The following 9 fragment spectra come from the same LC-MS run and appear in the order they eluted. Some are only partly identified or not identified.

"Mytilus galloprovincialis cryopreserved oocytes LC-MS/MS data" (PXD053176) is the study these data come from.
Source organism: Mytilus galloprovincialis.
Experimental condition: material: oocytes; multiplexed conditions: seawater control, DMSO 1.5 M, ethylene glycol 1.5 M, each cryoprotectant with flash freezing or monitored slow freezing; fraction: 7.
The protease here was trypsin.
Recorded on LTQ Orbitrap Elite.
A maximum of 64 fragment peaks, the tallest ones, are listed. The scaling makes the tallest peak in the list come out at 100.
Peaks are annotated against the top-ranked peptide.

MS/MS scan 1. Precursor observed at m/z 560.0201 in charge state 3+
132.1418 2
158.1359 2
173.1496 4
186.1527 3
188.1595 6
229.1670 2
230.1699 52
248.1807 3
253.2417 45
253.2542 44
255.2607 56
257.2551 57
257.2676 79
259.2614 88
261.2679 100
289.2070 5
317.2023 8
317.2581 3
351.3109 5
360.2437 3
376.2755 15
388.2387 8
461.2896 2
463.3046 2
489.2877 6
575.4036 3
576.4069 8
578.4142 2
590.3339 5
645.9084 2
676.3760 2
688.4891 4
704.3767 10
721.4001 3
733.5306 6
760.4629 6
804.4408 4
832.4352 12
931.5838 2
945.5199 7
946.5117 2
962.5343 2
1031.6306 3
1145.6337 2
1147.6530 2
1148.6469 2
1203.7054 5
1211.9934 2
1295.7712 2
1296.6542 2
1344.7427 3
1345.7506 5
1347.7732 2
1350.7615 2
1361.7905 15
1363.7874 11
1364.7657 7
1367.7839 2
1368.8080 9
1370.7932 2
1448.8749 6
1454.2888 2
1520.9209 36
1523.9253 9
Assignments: 230.1699 whole tag, 289.2070 a(1)+, 317.2023 b(1)+, 360.2437 a(2)+, 376.2755 y(1)+, 388.2387 b(2)+, 461.2896 a(3)+, 489.2877 b(3)+, 590.3339 b(4)+, 645.9084 y(7)++, 704.3767 b(5)+, 733.5306 y(2)+, 804.4408 a(6)+, 832.4352 b(6)+, 945.5199 b(7)+
Matches:
* [TMT6plex]-SATTNQIK[TMT6plex]K[TMT6plex] 0.90
Formula: C65[13C]12H135N16[15N]3O21
Theoretical neutral mass: 1677.0394 Da
Backbone bonds with an ion: 8 of 8
Protein match: DnaJ homolog subfamily B member 11 (MGAL_10B002755, A0A8B6DP55)
Location: 37-45

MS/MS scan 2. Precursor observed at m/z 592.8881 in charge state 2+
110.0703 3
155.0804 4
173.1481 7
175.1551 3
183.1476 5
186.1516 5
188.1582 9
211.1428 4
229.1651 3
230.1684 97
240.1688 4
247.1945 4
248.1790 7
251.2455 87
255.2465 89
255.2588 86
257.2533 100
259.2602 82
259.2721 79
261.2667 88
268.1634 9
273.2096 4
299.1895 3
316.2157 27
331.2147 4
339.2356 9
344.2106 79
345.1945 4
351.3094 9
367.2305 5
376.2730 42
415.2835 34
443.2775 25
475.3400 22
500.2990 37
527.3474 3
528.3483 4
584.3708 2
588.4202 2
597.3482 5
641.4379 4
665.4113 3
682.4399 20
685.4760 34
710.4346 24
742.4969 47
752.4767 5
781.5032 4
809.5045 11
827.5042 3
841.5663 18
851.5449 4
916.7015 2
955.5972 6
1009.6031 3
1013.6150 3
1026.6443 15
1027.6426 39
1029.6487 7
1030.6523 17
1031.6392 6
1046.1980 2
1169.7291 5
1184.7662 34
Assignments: 230.1684 whole tag, 268.1634 internal GPL, 316.2157 a(1)+, 344.2106 b(1)+, 367.2305 internal VGPL, 376.2730 y(1)+, 415.2835 a(2)+, 443.2775 b(2)+, 475.3400 y(2)+, 500.2990 b(3)+, 584.3708 precursor-NH3++, 588.4202 y(3)+, 597.3482 b(4)+, 682.4399 a(5)+, 685.4760 y(4)+, 710.4346 b(5)+, 742.4969 y(5)+, 781.5032 a(6)+, 809.5045 b(6)+, 841.5663 y(6)+, 1184.7662 precursor+
Matches:
* [TMT6plex]-NVGPLVK[TMT6plex] 0.99
Formula: C49[13C]8H99N11[15N]2O13
Theoretical neutral mass: 1183.7694 Da
Backbone bonds with an ion: 6 of 6
Protein match: NADH-ubiquinone oxidoreductase 75 kDa subunit, mitochondrial (MGAL_10B061494, A0A8B6H6W6)
Location: 258-264

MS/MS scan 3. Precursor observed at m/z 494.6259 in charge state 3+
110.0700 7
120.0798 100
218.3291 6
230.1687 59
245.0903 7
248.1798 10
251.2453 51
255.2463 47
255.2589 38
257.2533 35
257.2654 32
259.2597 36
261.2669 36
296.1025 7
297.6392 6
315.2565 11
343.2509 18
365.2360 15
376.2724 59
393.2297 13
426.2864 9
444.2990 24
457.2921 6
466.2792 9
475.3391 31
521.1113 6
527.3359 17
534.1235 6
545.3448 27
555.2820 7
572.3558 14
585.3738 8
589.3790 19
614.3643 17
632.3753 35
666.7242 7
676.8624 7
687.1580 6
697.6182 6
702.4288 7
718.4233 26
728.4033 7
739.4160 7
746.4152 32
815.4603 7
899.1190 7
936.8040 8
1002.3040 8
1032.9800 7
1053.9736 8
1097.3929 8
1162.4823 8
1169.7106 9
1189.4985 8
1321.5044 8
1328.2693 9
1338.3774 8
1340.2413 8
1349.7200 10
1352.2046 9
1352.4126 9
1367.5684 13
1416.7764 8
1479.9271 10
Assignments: 120.0798 immonium F, 230.1687 whole tag, 315.2565 a(1)+, 343.2509 b(1)+, 376.2724 y(1)+, 426.2864 b(2)-H2O+, 444.2990 b(2)+, 475.3391 y(2)+, 527.3359 b(3)-H2O+, 545.3448 b(3)+, 572.3558 y(3)-NH3+, 589.3790 y(3)+, 614.3643 b(4)-H2O+, 632.3753 b(4)+, 718.4233 a(5)+, 728.4033 b(5)-H2O+, 746.4152 b(5)+
Matches:
* [TMT6plex]-LTTSNFNVK[TMT6plex] 0.99
Formula: C61[13C]8H114N14[15N]2O19
Theoretical neutral mass: 1480.8655 Da
Backbone bonds with an ion: 8 of 8
Protein match: Vitellogenin domain-containing protein (MGAL_10B060088, A0A8B6F476)
Location: 1226-1234

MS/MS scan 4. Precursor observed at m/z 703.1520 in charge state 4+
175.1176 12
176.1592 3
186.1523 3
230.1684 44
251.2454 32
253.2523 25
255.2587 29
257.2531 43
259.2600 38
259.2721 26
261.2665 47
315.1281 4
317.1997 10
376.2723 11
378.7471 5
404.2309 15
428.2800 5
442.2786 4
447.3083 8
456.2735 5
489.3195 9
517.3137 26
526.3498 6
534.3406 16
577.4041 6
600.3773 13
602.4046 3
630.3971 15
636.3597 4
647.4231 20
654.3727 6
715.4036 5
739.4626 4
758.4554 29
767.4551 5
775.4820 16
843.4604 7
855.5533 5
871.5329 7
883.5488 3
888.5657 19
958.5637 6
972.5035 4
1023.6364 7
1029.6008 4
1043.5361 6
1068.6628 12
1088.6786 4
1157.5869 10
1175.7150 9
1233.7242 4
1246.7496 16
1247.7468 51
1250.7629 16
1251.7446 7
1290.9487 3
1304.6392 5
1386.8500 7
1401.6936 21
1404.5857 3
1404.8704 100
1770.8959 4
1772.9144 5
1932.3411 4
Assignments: 175.1176 y(1)+, 230.1684 whole tag, 317.1997 b(1)+, 442.2786 b(6)++, 456.2735 b(2)-NH3+, 517.3137 b(8)-H2O++, 600.3773 y(5)+, 654.3727 b(4)-NH3+, 715.4036 y(6)+, 767.4551 b(5)-NH3+, 843.4604 y(7)+, 855.5533 a(6)+, 883.5488 b(6)+, 972.5035 y(8)+, 1043.5361 y(9)+, 1157.5869 y(10)+, 1304.6392 y(11)+, 1401.6936 y(12)+
Matches:
* [TMT6plex]-SRPTIVPAK[TMT6plex]PFNAEQDAQILR 0.99
Formula: C120[13C]8H211N33[15N]2O35
Theoretical neutral mass: 2808.6016 Da
Backbone bonds with an ion: 11 of 20
Protein match: Annexin (MGAL_10B046740, A0A8B6HK48)
Location: 289-309

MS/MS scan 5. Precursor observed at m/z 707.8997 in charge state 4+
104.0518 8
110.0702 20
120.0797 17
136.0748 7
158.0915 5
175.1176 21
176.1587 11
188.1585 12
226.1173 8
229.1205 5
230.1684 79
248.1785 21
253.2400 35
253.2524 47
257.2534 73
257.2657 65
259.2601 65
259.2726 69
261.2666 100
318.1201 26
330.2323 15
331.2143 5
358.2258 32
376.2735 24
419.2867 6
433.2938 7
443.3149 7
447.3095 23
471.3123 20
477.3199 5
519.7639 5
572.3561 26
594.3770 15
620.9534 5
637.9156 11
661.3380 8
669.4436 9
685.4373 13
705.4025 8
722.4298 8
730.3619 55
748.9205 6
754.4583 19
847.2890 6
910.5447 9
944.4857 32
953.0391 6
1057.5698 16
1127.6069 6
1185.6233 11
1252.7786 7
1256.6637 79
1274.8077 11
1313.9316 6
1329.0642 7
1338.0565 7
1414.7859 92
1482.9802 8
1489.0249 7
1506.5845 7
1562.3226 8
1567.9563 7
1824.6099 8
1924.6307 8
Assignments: 104.0518 immonium M, 110.0702 immonium H, 120.0797 immonium F, 230.1684 whole tag, 376.2735 y(1)+, 419.2867 b(3)++, 447.3095 y(2)+, 594.3770 y(3)+, 637.9156 b(7)++, 705.4025 y(4)-NH3+, 722.4298 y(4)+, 953.0391 b(13)++, 1414.7859 precursor++
Matches:
* [TMT6plex]-HLK[TMT6plex]PLINPETTSDAMQFAK[TMT6plex] 0.90
Formula: C119[13C]12H213N28[15N]3O35S
Theoretical neutral mass: 2827.5875 Da
Backbone bonds with an ion: 7 of 18

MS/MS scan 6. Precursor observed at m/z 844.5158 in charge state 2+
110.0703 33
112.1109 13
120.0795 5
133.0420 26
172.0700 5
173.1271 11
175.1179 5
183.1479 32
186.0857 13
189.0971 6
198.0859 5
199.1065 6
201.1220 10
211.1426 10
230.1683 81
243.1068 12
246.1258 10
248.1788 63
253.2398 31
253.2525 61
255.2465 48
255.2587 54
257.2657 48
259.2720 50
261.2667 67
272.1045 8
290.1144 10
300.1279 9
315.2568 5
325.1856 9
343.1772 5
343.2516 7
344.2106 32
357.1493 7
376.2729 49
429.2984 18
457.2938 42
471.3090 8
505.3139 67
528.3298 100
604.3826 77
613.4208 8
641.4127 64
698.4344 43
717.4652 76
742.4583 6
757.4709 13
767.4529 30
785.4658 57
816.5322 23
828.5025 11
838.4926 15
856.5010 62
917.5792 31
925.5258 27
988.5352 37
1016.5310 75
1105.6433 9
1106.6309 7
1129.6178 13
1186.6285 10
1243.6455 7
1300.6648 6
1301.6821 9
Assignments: 230.1683 whole tag, 315.2568 a(1)+, 343.2516 b(1)+, 376.2729 y(1)+, 471.3090 b(2)+, 505.3139 y(2)+, 742.4583 b(5)+
Matches:
* [TMT6plex]-LQSLALQLSEK[TMT6plex] 0.90
Formula: C70[13C]8H136N16[15N]2O22
Theoretical neutral mass: 1687.0286 Da
Backbone bonds with an ion: 5 of 10
Protein match: Eukaryotic translation initiation factor 3 subunit C (MGAL_10B020145, A0A8B6D4L3)
Location: 809-819
Likely also present: [TMT6plex]-NIALGSAC[Carbamidomethyl]IGGGQGMTVIVEK[TMT6plex] (3+, m/z 845.13): 457.2938 b(2)+, 528.3298 b(3)+, 604.3826 y(3)+, 641.4127 b(4)+, 698.4344 b(5)+, 717.4652 y(4)+, 785.4658 b(6)+, 816.5322 y(5)+, 856.5010 b(7)+, 917.5792 y(6)+, 1016.5310 b(8)+, 1105.6433 y(8)+, 1129.6178 b(9)+, 1186.6285 b(10)+

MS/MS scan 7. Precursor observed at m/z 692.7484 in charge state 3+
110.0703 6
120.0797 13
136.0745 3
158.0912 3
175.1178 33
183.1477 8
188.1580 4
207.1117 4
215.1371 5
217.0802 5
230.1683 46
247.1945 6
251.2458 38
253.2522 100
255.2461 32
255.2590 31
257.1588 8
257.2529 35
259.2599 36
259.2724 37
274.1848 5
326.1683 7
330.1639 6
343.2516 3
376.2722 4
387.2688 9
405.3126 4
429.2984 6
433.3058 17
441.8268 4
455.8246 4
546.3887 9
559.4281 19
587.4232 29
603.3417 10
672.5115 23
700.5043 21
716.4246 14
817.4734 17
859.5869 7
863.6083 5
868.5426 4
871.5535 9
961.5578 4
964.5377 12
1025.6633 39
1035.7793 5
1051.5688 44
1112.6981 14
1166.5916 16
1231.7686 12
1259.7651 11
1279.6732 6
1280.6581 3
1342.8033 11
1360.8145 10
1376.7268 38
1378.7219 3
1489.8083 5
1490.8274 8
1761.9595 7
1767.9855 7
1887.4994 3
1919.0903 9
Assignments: 120.0797 immonium F, 158.0912 y(1)-NH3+, 175.1178 y(1)+, 215.1371 internal TL, 217.0802 internal SE, 230.1683 whole tag, 257.1588 y(2)-NH3+, 274.1848 y(2)+, 326.1683 internal PLD, 330.1639 internal LSE, 387.2688 y(3)+, 455.8246 b(4)++, 559.4281 a(1)+, 587.4232 b(1)+, 603.3417 y(5)+, 672.5115 a(2)+, 700.5043 b(2)+, 716.4246 y(6)+, 817.4734 y(7)+, 964.5377 y(8)+, 1025.6633 b(5)+, 1051.5688 y(9)+, 1112.6981 b(6)+, 1166.5916 y(10)+, 1231.7686 a(7)+, 1259.7651 b(7)+, 1279.6732 y(11)+, 1342.8033 b(8)-H2O+, 1360.8145 b(8)+, 1376.7268 y(12)+, 1489.8083 y(13)+
Matches:
* [TMT6plex]-K[TMT6plex]LPLDSFTLSEIVR 0.99
Formula: C90[13C]8H164N20[15N]2O26
Theoretical neutral mass: 2075.2396 Da
Backbone bonds with an ion: 12 of 13
Protein match: Bromodomain adjacent to zinc finger domain protein 1A (MGAL_10B042218, A0A8B6GMW3)
Location: 510-523

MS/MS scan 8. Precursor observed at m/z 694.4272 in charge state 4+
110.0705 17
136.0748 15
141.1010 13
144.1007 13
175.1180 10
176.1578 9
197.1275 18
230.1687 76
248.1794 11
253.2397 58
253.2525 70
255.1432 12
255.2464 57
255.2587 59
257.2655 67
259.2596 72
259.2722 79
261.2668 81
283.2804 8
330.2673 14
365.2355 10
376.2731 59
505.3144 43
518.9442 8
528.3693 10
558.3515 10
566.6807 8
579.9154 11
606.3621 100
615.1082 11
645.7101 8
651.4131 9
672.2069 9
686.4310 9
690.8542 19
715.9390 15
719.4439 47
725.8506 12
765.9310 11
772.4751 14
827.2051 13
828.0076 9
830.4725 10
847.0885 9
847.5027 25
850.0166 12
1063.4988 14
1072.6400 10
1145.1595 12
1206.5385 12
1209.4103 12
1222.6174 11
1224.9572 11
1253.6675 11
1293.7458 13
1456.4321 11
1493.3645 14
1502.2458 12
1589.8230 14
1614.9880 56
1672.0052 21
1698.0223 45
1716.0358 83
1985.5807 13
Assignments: 230.1687 whole tag, 376.2731 y(1)+, 505.3144 y(2)+, 606.3621 y(3)+, 651.4131 b(5)++, 715.9390 b(6)++, 719.4439 y(4)+, 772.4751 b(7)++, 830.4725 y(5)-NH3+, 847.5027 y(5)+, 850.0166 b(9)-NH3++, 1614.9880 b(8)+, 1698.0223 b(9)-H2O+, 1716.0358 b(9)+
Matches:
* [TMT6plex]-DK[TMT6plex]K[TMT6plex]IEELATLVQLTEK[TMT6plex] 0.99
Formula: C114[13C]16H224N24[15N]4O36
Theoretical neutral mass: 2773.6976 Da
Backbone bonds with an ion: 10 of 15
Protein match: Leucine-rich PPR motif-containing protein, mitochondrial (MGAL_10B060224, A0A8B6CJW3)
Location: 862-877

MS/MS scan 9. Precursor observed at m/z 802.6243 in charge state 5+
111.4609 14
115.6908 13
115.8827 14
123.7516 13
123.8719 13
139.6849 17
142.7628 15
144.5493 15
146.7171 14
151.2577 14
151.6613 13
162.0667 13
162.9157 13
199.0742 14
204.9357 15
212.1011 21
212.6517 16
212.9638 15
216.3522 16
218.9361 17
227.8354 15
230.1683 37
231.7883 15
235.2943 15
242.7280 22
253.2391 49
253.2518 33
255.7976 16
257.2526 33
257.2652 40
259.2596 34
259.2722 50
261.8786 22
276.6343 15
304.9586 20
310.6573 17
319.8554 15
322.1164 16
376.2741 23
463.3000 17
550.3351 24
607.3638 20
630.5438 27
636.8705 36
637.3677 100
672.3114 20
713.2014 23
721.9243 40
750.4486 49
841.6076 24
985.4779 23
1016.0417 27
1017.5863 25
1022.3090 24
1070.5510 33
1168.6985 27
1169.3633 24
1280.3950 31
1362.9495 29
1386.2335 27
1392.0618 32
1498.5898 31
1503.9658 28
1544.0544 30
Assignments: 230.1683 whole tag, 376.2741 y(1)+, 463.3000 y(2)+, 550.3351 y(3)+, 636.8705 b(8)++, 637.3677 y(4)+, 721.9243 b(10)++, 750.4486 y(5)+
Matches:
* [TMT6plex]-GK[TMT6plex]NQLMAAIGMNTEDSSNVLLDLGEQAISSSK[TMT6plex] 0.60